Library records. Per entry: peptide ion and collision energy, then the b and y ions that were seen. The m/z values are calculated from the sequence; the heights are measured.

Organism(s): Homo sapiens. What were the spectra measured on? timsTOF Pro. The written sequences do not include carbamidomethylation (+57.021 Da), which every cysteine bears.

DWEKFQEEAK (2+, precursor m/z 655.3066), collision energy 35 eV
218.150 <72> = y2+ | 347.193 <56> = y3+
476.235 <54> = y4+ | 604.294 <100> = y5+
706.320 <52> = b5+ | 751.362 <27> = y6+
834.378 <56> = b6+ | 963.421 <47> = b7+
1092.463 <36> = b8+ | 1163.500 <51> = b9+

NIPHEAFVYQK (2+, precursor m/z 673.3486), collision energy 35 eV
438.235 <60> = y3+ | 537.303 <73> = y4+
591.289 <100> = b5+ | 662.326 <79> = b6+
684.372 <81> = y5+ | 755.409 <59> = y6+
809.394 <39> = b7+ | 884.451 <76> = y7+
908.462 <30> = b8+ | 1021.510 <47> = y8+
1071.526 <28> = b9+ | 1118.563 <98> = y9+

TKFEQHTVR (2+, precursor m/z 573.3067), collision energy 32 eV
274.187 <100> = y2+ | 377.218 <45> = b3+
512.294 <56> = y4+ | 634.320 <27> = b5+
640.353 <26> = y5+ | 769.395 <71> = y6+
872.426 <58> = b7+ | 916.464 <68> = y7+

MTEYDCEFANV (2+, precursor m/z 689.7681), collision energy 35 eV
232.129 <39> = y2+ | 362.138 <73> = b3+
450.235 <44> = y4+ | 525.201 <61> = b4+
579.277 <48> = y5+ | 640.228 <48> = b5+
739.308 <32> = y6+ | 800.259 <67> = b6+
929.302 <100> = b7+ | 1076.370 <41> = b8+
1147.407 <37> = b9+ | 1261.450 <60> = b10+

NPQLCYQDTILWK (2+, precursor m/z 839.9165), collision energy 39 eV
340.162 <69> = b3+ | 446.276 <100> = y3+
559.360 <64> = y4+ | 613.276 <36> = b5+
775.435 <49> = y6+ | 776.340 <64> = b6+
903.493 <57> = y7+ | 904.398 <34> = b7+
1066.557 <6> = y8+ | 1226.587 <41> = y9+
1532.720 <31> = b12+

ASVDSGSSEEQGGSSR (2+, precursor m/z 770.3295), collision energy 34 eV
373.172 <64> = b4+ | 406.204 <33> = y4+
460.204 <46> = b5+ | 463.226 <94> = y5+
517.225 <68> = b6+ | 591.284 <45> = y6+
604.257 <68> = b7+ | 691.289 <100> = b8+
720.327 <66> = y7+ | 820.332 <28> = b9+
849.370 <31> = y8+ | 936.402 <32> = y9+
949.375 <20> = b10+ | 1023.434 <59> = y10+
1077.433 <16> = b11+ | 1080.455 <89> = y11+
1134.455 <25> = b12+ | 1167.487 <34> = y12+
1282.514 <11> = y13+ | 1381.583 <16> = y14+

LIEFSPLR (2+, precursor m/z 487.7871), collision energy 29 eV
385.256 <33> = y3+ | 472.288 <34> = y4+
619.356 <44> = y5+ | 687.371 <24> = b6+
748.399 <100> = y6+ | 861.483 <34> = y7+